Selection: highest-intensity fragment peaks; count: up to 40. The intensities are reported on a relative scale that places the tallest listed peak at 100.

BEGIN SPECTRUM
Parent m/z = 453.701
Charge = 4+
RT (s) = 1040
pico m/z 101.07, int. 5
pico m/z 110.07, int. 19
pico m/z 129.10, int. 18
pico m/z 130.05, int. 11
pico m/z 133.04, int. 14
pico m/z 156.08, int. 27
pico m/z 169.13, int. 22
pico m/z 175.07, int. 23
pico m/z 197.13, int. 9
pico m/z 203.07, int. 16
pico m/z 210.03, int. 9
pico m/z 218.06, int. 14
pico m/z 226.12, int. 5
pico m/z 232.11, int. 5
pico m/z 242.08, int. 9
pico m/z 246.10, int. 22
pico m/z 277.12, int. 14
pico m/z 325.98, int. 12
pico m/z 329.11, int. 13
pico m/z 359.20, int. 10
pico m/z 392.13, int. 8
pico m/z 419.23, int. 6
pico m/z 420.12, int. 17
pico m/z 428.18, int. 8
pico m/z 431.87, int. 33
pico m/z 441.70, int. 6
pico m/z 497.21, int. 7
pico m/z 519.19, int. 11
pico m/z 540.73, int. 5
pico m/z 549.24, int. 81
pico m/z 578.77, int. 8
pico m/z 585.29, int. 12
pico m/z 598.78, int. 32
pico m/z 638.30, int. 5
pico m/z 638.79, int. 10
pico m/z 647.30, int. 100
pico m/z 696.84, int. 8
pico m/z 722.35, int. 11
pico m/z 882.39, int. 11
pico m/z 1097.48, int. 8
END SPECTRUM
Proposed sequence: DSGC[Carbamidomethyl]VPVSQC[Carbamidomethyl]HC[Carbamidomethyl]RLH 0.99
Modifications: carbamidomethylation on C4, carbamidomethylation on C10 and carbamidomethylation on C12
Chemical formula: C71H114N26O24S3
Theoretical neutral mass: 1810.7661 Da
Matched intensity: 79%
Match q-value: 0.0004
Order taken from the database: D1-S2, G3-C4, S8-Q9, C12-L14
Interpreted peaks:
156.08	y1
585.29	y4
722.35	y5
882.39	y6
441.70	y6^2
1097.48	y8
549.24	y8^2
598.78	y9^2
647.30	y10^2
431.87	y10^3
696.84	y11^2
203.07	b2
420.12	b4
519.19	b5
497.21	y7-NH3^2
540.73	y8-NH3^2
638.30	y10-H2O^2
638.79	y10-NH3^2
242.08	b3-H2O
175.07	a2
392.13	a4
169.13	int. VP-CO
197.13	int. VP
218.06	int. GC[Carbamidomethyl]
101.07	imm Q
110.07	imm H
133.04	imm C(cam)

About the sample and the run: Sampled organism(s): Homo sapiens. Human ileum-derived organoids with doxycycline-inducible NEUROG3 were differentiated into enteroendocrine cells to study prohormone processing. CRISPR-Cas9 knockouts of hormone-processing proteases (PCSK1, PCSK2, PCSK1/PCSK2, CPE, CPB1 and others) were compared with parental and wild-type sibling clones by peptidomics of intracellular lysates and stimulated secretomes, in technical triplicates. Conditions of this sample: genotype: wild type. The peptides were not produced by a protease digestion step. Recorded on Orbitrap Exploris 480.